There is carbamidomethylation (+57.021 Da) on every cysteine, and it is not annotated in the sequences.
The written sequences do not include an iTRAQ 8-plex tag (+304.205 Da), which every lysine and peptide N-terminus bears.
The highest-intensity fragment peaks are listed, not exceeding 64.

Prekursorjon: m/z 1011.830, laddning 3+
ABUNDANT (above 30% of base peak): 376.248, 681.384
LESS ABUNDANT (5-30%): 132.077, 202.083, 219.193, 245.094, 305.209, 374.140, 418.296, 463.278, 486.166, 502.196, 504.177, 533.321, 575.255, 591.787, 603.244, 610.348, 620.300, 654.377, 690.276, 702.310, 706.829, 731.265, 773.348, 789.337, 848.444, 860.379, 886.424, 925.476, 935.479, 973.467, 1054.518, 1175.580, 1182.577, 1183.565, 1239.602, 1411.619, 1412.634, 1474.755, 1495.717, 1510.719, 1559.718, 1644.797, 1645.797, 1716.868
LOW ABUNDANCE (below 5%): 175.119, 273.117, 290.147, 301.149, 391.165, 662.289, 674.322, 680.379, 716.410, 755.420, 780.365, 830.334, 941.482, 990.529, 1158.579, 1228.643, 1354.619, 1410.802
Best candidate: LDPAM[Oxidation]SPLTLDPSM[Oxidation]DTAWTTHIQR
Confidence in the match: 90%
Not ruled out: none
Modifications: oxidation on M5 and oxidation on M14
Elemental formula: C124[13C]7H209N34[15N]O43S2
Matched intensity: 16%
Bonds covered: 9 of 23
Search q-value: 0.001
Protein: Uncharacterized protein (PTTT1_LOCUS34382, A0A8J9SBF5)
Protein's organism: Phaeodactylum tricornutum
Measured neutral mass: 3032.468 Da
Assignments: y1 = 175.12 | y5 = 654.38 | y6 = 755.42 | y7 = 941.48 | y13 = 1559.72 | y13²⁺ = 780.37 | b1 = 418.30 | b2 = 533.32 | b5 = 848.44 | b6 = 935.48 | b11 = 1474.76 | y13-CH4SO = 1495.72 | b9-H2O = 1228.64 | tag ion = 305.21

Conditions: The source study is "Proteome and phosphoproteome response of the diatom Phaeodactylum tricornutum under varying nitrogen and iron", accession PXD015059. Organism of origin: Phaeodactylum tricornutum. Experimental condition: material: cells. Digestion enzyme: trypsin. The instrument was LTQ Orbitrap Velos.